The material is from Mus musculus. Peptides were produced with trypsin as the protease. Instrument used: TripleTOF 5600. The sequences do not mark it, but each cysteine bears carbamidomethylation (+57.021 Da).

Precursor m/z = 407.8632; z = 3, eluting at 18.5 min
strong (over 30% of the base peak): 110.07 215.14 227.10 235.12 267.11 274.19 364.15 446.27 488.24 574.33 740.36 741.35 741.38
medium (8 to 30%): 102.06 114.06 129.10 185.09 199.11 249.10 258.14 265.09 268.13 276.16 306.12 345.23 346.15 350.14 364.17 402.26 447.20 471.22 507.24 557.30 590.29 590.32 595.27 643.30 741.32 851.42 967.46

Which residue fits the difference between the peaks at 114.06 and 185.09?
A residue mass of 71.04, that of alanine (A), matches the observed gap of 71.03.

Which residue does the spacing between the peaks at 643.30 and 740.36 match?
Between the peaks lies a gap of 97.06, matching proline (P), for which the residue mass is 97.05.

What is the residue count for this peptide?
Length: 11 residues.

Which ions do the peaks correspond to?
276.16 y(2), 643.30 y(5), 740.36 y(6), 114.06 b(1), 185.09 b(2), 129.10 y(1)-H2O, 258.14 y(2)-H2O, 488.24 y(4)-H2O, 110.07 H immonium

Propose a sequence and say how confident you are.
(ac)-AAAPEPHETEK
Chance of being right: 98%
Also possible: n/a

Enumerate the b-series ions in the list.
b1 and b2.

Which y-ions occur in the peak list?
y2, y5 and y6.